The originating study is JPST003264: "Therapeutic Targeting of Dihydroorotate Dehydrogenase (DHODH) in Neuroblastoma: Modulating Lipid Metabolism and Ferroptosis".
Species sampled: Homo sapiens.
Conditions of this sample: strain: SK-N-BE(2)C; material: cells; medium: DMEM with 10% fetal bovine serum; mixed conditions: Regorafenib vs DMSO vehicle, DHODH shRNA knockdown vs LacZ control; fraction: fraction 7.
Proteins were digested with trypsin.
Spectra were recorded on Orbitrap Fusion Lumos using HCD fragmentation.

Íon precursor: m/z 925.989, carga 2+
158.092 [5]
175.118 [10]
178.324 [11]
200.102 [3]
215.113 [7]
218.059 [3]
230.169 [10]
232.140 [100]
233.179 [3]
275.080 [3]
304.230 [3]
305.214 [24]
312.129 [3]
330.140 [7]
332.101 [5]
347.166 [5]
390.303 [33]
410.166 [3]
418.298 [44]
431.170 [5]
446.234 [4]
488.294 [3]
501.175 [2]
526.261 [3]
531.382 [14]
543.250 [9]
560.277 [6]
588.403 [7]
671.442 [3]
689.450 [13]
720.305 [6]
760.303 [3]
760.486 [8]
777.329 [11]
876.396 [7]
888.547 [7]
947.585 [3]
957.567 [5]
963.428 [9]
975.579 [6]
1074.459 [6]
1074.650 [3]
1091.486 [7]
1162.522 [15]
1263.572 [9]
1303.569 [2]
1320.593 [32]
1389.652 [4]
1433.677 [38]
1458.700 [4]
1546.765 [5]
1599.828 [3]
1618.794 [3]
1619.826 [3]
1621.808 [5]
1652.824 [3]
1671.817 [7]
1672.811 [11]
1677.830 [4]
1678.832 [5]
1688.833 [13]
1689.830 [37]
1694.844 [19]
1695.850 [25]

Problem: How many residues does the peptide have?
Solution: Peptide length = 15 residues.

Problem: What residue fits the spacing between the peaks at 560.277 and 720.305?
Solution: Observed difference: 160.028. Matching residue: cysteine (C) with carbamidomethylation. Residue mass: 160.031.

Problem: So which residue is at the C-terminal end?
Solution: Arginine, symbol R.

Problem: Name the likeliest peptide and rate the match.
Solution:
  [+304.2071]-ILGTAQSVGC[+57.0215]NVDGR - 0.99

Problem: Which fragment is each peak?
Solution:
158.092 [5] y1-NH3
175.118 [10] y1
178.324 [11] unassigned
200.102 [3] internal AQ
215.113 [7] y2-NH3
218.059 [3] internal GC[+57.0215]
230.169 [10] unassigned
232.140 [100] y2
233.179 [3] unassigned
275.080 [3] internal C[+57.0215]N
304.230 [3] unassigned
305.214 [24] tag ion
312.129 [3] unassigned
330.140 [7] y3-NH3
332.101 [5] internal GC[+57.0215]N
347.166 [5] y3
390.303 [33] a1
410.166 [3] unassigned
418.298 [44] b1
431.170 [5] internal VGC[+57.0215]N
446.234 [4] y4
488.294 [3] unassigned
501.175 [2] unassigned
526.261 [3] unassigned
531.382 [14] b2
543.250 [9] y5-NH3
560.277 [6] y5
588.403 [7] b3
671.442 [3] b4-H2O
689.450 [13] b4
720.305 [6] y6
760.303 [3] y7-NH3
760.486 [8] b5
777.329 [11] y7
876.396 [7] y8
888.547 [7] b6
947.585 [3] a7
957.567 [5] b7-H2O
963.428 [9] y9
975.579 [6] b7
1074.459 [6] y10-NH3
1074.650 [3] b8
1091.486 [7] y10
1162.522 [15] y11
1263.572 [9] y12
1303.569 [2] y13-NH3
1320.593 [32] y13
1389.652 [4] unassigned
1433.677 [38] y14
1458.700 [4] unassigned
1546.765 [5] unassigned
1599.828 [3] unassigned
1618.794 [3] unassigned
1619.826 [3] b13
1621.808 [5] unassigned
1652.824 [3] unassigned
1671.817 [7] unassigned
1672.811 [11] unassigned
1677.830 [4] unassigned
1678.832 [5] unassigned
1688.833 [13] unassigned
1689.830 [37] unassigned
1694.844 [19] unassigned
1695.850 [25] unassigned